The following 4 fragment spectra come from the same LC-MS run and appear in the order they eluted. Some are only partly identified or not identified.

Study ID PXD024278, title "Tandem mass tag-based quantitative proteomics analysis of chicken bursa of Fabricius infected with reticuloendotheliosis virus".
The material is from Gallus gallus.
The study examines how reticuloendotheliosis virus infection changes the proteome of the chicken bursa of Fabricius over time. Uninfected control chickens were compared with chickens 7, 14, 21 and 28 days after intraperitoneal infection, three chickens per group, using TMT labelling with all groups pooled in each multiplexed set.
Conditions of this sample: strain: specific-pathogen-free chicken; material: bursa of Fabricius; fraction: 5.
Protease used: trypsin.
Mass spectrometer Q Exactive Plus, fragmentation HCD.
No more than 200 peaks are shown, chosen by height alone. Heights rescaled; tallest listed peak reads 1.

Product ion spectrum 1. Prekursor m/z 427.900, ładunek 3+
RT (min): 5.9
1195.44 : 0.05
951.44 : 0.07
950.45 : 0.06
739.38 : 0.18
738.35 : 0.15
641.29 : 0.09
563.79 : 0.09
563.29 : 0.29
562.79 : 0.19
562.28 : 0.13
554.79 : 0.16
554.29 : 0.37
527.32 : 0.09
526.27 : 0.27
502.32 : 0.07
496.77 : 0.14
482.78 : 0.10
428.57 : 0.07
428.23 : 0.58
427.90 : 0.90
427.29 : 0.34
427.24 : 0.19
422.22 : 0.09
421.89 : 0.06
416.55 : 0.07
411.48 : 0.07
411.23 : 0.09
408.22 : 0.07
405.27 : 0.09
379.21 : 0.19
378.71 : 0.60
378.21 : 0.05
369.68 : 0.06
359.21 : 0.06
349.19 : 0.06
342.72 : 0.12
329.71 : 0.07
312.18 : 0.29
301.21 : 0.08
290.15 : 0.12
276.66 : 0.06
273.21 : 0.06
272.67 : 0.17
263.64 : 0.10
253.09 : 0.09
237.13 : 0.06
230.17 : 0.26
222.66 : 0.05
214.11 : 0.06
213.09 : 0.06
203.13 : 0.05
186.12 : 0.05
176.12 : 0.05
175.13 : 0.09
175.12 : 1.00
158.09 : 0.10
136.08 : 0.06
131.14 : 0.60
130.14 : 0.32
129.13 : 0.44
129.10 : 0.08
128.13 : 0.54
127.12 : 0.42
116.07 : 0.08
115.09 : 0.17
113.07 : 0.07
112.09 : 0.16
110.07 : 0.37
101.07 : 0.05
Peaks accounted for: imm(H) at 110.07, imm(R-NH3) at 112.09, reporter ion at 127.12, reporter ion at 128.13, reporter ion at 129.13, reporter ion at 130.14, reporter ion at 131.14, y1-NH3 at 158.09, y1 at 175.12, y1 iso1 at 176.12, int. PD at 213.09, y3++ at 214.11, whole tag at 230.17, int. VH at 237.13, int. HD at 253.09, y4++ at 263.64, b3++ at 272.67, a1 at 273.21, y2 at 290.15, b1 at 301.21, y6++ at 369.68, b5++ at 378.71, b5++ iso1 at 379.21, p-H2O+++ at 421.89, p-NH3+++ at 422.22, p+++ at 427.90, p+++ iso1 at 428.23, p+++ iso2 at 428.57, b7++ at 496.77, y4 at 526.27, b8++ at 554.29, y5 at 641.29, y6 at 738.35, b5-NH3 at 739.38
Ranking:
- [TMT6plex]-ASRPDVHDR [confident]
Elemental formula: C50[13C]4H89N18[15N]O17
Organism: Gallus gallus
Observed mass: 1280.678 Da

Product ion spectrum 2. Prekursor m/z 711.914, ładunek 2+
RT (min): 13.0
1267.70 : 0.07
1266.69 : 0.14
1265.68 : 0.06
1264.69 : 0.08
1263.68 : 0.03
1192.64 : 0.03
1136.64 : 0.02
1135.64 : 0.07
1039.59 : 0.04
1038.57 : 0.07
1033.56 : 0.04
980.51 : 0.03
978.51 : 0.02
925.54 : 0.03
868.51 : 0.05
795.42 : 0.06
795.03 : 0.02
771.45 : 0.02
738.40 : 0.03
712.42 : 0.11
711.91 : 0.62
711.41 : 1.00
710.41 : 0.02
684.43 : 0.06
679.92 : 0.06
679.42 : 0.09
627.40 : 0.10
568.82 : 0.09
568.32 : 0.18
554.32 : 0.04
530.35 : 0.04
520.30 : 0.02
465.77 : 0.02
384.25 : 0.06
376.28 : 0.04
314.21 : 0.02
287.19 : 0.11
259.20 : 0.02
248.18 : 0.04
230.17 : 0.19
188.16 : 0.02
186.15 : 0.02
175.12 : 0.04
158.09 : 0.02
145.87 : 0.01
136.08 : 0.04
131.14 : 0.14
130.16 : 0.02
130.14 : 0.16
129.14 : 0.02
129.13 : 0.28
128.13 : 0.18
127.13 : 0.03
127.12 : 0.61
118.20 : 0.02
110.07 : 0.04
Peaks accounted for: reporter ion at 127.12, reporter ion at 127.13, reporter ion at 128.13, reporter ion at 129.13, reporter ion at 129.14, reporter ion at 130.14, reporter ion at 131.14, y1-NH3 at 158.09, y1 at 175.12, whole tag at 230.17, a1 at 259.20, b1 at 287.19, b2 at 384.25, y6 at 554.32, y11++ at 568.32, y11++ iso1 at 568.82, p++ at 711.41, p++ iso1 at 711.91, p++ iso2 at 712.42, b6 at 868.51, b7 at 925.54, y10 at 1038.57, y11 at 1135.64, y11 iso1 at 1136.64
Ranking:
- [TMT6plex]-GPTRVQGPPGAR with an M+1 precursor [possible]
Observed mass: 1421.813 Da (M+1 peak)

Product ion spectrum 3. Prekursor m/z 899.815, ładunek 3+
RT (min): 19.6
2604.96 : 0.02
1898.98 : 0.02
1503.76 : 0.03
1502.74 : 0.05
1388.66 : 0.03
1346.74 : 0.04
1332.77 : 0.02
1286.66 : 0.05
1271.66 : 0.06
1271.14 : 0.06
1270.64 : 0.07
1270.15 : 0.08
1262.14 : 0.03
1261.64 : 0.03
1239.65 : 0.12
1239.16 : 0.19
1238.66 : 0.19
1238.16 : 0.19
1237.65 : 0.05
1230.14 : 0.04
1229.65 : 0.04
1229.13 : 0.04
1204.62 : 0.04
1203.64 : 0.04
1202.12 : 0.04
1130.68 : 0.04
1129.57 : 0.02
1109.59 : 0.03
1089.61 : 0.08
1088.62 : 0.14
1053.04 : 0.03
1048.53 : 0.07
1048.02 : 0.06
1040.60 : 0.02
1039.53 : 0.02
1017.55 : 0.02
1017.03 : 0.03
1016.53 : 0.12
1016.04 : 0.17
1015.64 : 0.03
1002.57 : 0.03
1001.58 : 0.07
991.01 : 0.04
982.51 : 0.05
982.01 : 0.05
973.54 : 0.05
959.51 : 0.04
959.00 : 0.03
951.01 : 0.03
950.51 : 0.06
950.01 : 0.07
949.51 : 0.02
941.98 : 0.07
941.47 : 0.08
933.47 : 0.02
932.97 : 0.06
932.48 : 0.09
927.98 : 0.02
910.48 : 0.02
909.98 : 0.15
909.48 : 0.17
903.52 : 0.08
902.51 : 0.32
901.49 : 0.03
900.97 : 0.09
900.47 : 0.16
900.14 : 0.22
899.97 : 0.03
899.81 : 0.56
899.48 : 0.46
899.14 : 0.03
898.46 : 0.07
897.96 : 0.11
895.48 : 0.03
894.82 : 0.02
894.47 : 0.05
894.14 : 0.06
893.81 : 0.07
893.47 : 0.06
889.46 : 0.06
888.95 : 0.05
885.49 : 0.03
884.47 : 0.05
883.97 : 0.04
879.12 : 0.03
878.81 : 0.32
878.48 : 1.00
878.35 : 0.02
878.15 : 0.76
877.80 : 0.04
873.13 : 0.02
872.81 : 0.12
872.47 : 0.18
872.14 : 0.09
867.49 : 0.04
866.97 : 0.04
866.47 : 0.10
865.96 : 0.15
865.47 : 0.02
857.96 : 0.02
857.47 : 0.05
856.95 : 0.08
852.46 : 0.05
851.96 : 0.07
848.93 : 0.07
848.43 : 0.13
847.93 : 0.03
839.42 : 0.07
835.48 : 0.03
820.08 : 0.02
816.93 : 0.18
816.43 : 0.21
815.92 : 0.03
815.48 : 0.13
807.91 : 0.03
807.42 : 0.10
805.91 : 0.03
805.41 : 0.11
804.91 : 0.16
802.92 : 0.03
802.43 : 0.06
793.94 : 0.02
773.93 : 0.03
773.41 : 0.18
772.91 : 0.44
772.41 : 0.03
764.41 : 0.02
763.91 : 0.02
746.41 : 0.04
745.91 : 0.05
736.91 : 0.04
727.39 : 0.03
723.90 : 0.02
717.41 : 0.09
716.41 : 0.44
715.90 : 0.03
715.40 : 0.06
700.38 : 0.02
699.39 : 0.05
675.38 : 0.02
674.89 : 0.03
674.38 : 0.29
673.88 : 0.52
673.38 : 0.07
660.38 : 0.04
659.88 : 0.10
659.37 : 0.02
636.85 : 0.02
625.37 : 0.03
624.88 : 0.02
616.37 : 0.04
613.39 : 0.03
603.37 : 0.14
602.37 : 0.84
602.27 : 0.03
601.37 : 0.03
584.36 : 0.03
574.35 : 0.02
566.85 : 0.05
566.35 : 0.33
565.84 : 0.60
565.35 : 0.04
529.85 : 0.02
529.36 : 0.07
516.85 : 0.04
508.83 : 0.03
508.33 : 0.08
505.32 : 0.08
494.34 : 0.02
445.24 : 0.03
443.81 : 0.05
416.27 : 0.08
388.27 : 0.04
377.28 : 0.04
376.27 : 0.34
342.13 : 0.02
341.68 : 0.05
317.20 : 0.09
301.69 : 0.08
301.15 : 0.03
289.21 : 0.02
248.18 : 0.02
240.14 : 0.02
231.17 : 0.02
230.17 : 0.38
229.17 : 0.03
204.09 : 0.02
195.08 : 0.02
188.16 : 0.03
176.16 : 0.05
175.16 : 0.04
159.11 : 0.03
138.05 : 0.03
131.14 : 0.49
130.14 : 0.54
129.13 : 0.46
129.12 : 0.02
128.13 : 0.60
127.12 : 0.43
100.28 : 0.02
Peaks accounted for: reporter ion at 127.12, reporter ion at 128.13, reporter ion at 129.13, reporter ion at 130.14, reporter ion at 131.14, whole tag at 230.17, whole tag iso1 at 231.17, a1 at 289.21, int. SVN at 301.15, y3++ at 301.69, b1 at 317.20, y1 at 376.27, y1 iso1 at 377.28, a2 at 388.27, b2 at 416.27, b4++ at 443.81, y2 at 505.32, b5++ at 508.33, b5++ iso1 at 508.83, b3 at 529.36, b6++ at 565.84, b6++ iso1 at 566.35, b6++ iso2 at 566.85, y3-H2O at 584.36, y3 at 602.37, y3 iso1 at 603.37, b7++ at 616.37, b8++ at 673.88, b8++ iso1 at 674.38, b8++ iso2 at 674.89, y4-NH3 at 699.39, y4 at 716.41, y4 iso1 at 717.41, b10++ at 804.91, b10++ iso1 at 805.41, b10++ iso2 at 805.91, y5 at 815.48, b11-H2O++ at 839.42, b11++ at 848.43, b11++ iso1 at 848.93, p-CH4SO+++ at 878.15, p-CH4SO+++ iso1 at 878.48, p-CH4SO+++ iso2 at 878.81, b12-H2O++ at 888.95, b12-NH3++ at 889.46, p-H2O+++ at 893.47, b12++ at 897.96, b12++ iso1 at 898.46, p+++ at 899.48, p+++ iso1 at 899.81, p+++ iso2 at 900.14, p+++ iso3 at 900.47, y6 at 902.51, y6 iso1 at 903.52, b13-H2O++ at 932.48, b13-H2O++ iso1 at 932.97, b13-H2O++ iso2 at 933.47, b13++ at 941.47, b13++ iso1 at 941.98, b14-H2O++ at 982.01, b14-H2O++ iso1 at 982.51, b14++ at 991.01, y7 at 1001.58, b5 at 1015.64, b15-NH3++ at 1039.53, b15++ at 1048.02, b15++ iso1 at 1048.53, y8 at 1088.62, y8 iso1 at 1089.61, b6 at 1130.68, y9 at 1203.64, b8 at 1346.74, y12-CH4SO at 1502.74
Ranking:
- [TMT6plex]-SVLK[TMT6plex]EDTDM[Oxidation]DSVSVNPEK[TMT6plex] with an M+1 precursor [confident]
Elemental formula: C106[13C]12H197N24[15N]3O41S
Organism: Gallus gallus
Observed mass: 2696.423 Da (M+1 peak)

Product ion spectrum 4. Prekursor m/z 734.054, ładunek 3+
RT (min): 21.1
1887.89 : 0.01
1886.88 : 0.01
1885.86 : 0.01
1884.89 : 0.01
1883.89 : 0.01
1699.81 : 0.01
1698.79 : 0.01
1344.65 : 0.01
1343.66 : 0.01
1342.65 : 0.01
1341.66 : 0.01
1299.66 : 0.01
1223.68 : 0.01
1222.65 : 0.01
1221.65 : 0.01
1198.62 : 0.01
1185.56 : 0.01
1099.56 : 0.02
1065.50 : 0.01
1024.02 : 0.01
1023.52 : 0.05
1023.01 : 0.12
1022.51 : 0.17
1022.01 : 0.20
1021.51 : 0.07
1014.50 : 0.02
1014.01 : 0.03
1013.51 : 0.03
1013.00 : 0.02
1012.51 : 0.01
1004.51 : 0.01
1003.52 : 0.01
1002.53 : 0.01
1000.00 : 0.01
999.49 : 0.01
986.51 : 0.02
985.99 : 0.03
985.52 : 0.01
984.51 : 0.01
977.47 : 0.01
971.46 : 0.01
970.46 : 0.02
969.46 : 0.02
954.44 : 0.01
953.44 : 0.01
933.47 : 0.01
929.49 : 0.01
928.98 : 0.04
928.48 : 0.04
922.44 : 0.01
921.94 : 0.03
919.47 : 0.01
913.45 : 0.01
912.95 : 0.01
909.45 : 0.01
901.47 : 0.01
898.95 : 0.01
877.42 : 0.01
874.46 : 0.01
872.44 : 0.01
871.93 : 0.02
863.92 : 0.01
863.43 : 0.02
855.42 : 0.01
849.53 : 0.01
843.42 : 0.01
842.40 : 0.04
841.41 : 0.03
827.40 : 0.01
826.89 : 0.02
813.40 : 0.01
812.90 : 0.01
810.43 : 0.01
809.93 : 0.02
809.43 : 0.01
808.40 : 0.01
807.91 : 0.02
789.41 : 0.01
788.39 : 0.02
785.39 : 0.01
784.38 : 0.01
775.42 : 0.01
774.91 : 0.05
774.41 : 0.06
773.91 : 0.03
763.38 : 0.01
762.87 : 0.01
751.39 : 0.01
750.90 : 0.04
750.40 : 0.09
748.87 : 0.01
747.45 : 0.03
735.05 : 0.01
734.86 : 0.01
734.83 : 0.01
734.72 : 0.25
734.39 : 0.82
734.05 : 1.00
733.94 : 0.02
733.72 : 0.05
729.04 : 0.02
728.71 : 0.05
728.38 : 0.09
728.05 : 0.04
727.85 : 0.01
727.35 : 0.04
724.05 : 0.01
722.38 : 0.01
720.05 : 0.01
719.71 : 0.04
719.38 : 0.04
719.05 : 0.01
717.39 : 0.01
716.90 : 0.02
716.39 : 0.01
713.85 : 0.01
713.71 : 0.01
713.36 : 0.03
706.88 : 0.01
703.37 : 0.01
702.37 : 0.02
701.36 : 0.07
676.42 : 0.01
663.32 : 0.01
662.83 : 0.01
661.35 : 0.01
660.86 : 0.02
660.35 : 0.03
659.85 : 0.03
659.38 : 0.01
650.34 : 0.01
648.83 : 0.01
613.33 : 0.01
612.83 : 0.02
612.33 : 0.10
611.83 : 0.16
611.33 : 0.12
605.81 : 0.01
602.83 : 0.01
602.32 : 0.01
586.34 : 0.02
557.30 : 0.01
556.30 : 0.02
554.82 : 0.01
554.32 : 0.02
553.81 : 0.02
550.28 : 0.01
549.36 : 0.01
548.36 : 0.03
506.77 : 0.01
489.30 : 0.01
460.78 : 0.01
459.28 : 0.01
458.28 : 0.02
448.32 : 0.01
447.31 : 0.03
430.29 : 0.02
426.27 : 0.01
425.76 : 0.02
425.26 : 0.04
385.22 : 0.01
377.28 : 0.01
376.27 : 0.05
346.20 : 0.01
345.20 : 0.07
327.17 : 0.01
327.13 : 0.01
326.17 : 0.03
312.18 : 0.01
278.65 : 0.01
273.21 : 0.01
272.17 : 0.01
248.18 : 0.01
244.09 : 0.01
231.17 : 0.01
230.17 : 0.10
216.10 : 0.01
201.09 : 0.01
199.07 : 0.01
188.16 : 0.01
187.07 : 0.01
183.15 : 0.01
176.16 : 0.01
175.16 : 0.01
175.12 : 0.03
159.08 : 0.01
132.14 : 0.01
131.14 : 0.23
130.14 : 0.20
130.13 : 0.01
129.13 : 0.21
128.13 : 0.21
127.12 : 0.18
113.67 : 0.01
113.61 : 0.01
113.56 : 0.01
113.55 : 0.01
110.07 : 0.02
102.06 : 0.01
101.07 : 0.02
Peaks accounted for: imm(Q) at 101.07, reporter ion at 127.12, reporter ion at 128.13, reporter ion at 129.13, reporter ion at 130.13, reporter ion at 130.14, reporter ion at 131.14, reporter ion iso1 at 132.14, whole tag at 230.17, whole tag iso1 at 231.17, b1 at 345.20, b1 iso1 at 346.20, y1 at 376.27, y1 iso1 at 377.28, a2 at 430.29, y2 at 447.31, y2 iso1 at 448.32, b2 at 458.28, y7++ at 506.77, y3 at 548.36, y3 iso1 at 549.36, y8++ at 550.28, b3 at 586.34, y10++ at 650.34, y4-NH3 at 659.38, y4 at 676.42, b4 at 701.36, b4 iso1 at 702.37, b4 iso2 at 703.37, y11++ at 706.88, p-H2O+++ at 728.05, p-NH3+++ at 728.38, p-NH3+++ iso1 at 728.71, p-NH3+++ iso2 at 729.04, p+++ at 734.05, p+++ iso1 at 734.39, p+++ iso2 at 734.72, p+++ iso3 at 735.05, y5 at 747.45, y12++ at 750.40, y12++ iso1 at 750.90, y12++ iso2 at 751.39, b5 at 788.39, y13++ at 807.91, y14-NH3++ at 863.43, y14++ at 871.93, b6 at 901.47, y15-H2O++ at 919.47, y15++ at 928.48, y15++ iso1 at 928.98, y15++ iso2 at 929.49, b7-H2O at 984.51, b7-H2O iso1 at 985.52, b7 at 1002.53, b7 iso1 at 1003.52, y8 at 1099.56, y9 at 1198.62, y10 at 1299.66
Ranking:
- [TMT6plex]-DIQDSLTVSNEAQTAK[TMT6plex] plus a sodium ion in place of a proton (+21.982 Da), site not determined [probable]
Organism: Gallus gallus
Observed mass: 2199.140 Da